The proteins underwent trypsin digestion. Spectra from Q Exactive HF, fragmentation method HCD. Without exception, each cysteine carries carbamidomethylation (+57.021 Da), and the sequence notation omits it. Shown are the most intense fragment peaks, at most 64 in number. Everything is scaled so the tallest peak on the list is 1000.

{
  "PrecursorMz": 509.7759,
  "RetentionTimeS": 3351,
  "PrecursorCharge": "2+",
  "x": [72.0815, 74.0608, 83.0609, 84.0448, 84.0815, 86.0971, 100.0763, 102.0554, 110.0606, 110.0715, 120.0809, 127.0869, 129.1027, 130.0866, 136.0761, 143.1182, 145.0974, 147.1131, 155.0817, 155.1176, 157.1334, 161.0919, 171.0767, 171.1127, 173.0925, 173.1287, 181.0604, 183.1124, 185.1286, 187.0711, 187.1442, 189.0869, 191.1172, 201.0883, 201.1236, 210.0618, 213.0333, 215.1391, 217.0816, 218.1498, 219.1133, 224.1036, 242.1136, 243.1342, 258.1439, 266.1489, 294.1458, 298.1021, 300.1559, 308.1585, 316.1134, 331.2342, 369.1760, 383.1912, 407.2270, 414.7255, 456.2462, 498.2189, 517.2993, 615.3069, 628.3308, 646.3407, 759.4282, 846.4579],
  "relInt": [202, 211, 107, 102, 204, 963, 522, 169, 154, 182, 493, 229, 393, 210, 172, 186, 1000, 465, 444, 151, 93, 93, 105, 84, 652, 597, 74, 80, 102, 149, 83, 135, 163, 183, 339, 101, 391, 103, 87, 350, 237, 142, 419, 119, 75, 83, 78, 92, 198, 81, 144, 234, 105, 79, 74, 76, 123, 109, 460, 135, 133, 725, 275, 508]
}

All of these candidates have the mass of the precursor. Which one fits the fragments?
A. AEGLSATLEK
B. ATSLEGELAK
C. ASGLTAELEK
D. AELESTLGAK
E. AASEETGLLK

Choice B (ATSLEGELAK). Tally of matched b and y ions: 2 for A, 8 for B, 1 for C, 3 for D and 1 for E.

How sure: firm
Explained peaks: 74.06 is imm(T), 84.04 is imm(E-H2O), 84.08 is imm(K-NH3), 86.10 is imm(L/I), 102.06 is imm(E), 129.10 is y1-H2O+, 130.09 is y1-NH3+, 145.10 is a2+, 147.11 is y1+, 155.08 is b2-H2O+, 157.13 is internal LA-CO, 161.09 is internal TS-CO, 171.08 is internal TS-H2O, 173.09 is b2+, 185.13 is internal LA, 187.07 is internal EG, 189.09 is internal TS, 201.12 is y2-NH3+, 215.14 is internal LE-CO, 218.15 is y2+, 242.11 is b3-H2O+, 243.13 is internal LE, 298.10 is internal EGE-H2O, 300.16 is internal LEG, 316.11 is internal EGE, 331.23 is y3+, 414.73 is y8-H2O++, 517.30 is y5+, 628.33 is y6-H2O+, 646.34 is y6+, 759.43 is y7+, 846.46 is y8+